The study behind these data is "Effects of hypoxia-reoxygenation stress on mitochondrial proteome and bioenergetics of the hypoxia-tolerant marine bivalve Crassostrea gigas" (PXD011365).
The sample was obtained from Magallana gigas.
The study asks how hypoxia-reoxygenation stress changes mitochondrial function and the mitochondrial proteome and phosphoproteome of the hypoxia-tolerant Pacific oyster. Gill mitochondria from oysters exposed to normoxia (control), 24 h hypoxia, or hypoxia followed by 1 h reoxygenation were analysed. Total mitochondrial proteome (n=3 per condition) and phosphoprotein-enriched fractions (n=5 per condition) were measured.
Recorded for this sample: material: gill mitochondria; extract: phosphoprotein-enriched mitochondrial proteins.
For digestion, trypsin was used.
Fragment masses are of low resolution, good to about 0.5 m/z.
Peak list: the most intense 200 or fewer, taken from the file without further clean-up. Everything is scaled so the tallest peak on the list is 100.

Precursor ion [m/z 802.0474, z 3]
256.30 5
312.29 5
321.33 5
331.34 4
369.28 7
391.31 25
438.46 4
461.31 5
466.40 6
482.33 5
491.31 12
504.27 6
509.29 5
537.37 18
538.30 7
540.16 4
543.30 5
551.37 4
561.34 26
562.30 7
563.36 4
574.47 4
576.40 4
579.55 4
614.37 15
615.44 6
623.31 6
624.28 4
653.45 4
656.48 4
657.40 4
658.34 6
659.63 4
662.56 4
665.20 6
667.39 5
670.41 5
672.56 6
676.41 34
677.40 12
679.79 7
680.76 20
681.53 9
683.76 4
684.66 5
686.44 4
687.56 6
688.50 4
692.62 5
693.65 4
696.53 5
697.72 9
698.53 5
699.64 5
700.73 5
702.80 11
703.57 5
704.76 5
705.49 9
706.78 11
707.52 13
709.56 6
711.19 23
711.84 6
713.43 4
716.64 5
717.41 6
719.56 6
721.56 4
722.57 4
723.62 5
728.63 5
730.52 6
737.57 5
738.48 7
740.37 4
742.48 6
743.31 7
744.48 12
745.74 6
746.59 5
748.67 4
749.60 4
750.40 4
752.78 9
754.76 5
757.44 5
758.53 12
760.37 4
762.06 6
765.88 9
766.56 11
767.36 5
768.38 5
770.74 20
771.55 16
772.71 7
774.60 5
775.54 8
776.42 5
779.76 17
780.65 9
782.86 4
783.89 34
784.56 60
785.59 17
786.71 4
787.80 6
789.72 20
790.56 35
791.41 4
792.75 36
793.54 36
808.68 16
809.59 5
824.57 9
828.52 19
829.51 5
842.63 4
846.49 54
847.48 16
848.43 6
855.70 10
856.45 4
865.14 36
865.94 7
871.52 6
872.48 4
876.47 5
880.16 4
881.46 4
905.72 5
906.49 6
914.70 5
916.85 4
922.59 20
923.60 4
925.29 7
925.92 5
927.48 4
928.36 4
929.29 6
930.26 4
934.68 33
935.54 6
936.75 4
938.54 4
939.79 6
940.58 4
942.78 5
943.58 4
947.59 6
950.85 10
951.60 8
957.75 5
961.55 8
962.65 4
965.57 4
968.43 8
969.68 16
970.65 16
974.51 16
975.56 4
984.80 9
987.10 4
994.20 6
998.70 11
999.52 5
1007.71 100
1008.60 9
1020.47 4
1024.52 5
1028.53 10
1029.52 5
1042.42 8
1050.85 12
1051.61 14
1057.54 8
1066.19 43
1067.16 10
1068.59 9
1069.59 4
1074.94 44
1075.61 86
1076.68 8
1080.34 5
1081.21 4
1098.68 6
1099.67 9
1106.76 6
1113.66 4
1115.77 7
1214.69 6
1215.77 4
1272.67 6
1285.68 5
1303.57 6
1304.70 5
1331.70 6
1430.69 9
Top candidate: GVVPLAGTEDEC(cam)TTQGLDGLSER
How sure: 0.99
Elemental formula: C98H162N28O40S
Calculated mass: 2403.1224 Da
Error: -0.8 ppm
Intensity explained: 37%
Bond coverage: 14 of 22
Stretches of unproven order: G1-V3, P4-L5, G7-T8, D10-E11, C12-T13, S21-R23
Fragment assignments: 391.31 (y3); 504.27 (y4); 561.34 (y5); 676.41 (y6); 846.49 (y8); 974.51 (y9); 1075.61 (y10); 790.56 (y14++); 855.70 (y15++); 934.68 (y17++); 1074.94 (y20++); 256.30 (b3); 466.40 (b5); 537.37 (b6); 824.57 (b9); 1068.59 (b11); 1430.69 (b14); 808.68 (b16++); 865.14 (b17++); 922.59 (b18++); 950.85 (b19++); 1007.71 (b20++); 828.52 (y8-H2O); 1057.54 (y10-H2O); 1066.19 (y20-H2O++); 998.70 (b20-H2O++); 562.30 (y5 isotope); 677.40 (y6 isotope); 847.48 (y8 isotope); 975.56 (y9 isotope); 1069.59 (b11 isotope); 1076.68 (y10 isotope)